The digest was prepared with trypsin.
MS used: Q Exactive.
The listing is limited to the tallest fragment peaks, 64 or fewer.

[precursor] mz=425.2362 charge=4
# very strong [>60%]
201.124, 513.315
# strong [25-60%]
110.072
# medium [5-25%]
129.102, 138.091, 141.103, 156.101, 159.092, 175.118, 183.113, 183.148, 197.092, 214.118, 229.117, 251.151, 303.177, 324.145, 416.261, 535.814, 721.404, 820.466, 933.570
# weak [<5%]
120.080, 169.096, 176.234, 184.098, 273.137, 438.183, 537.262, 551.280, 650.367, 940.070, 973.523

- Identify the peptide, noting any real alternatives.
    DLVNWHLVAHPLQR, near certain

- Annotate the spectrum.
  a2 at 201.124, y4 at 513.315, imm(H) at 110.072, imm(W) at 159.092, y8 at 933.570, y3 at 416.261, y6 at 721.404, b2 at 229.117, y2 at 303.177, y9(2+) at 535.814, y7 at 820.466, y1 at 175.118, int. HL at 251.151, int. VN at 214.118, int. WH at 324.145, y5 at 650.367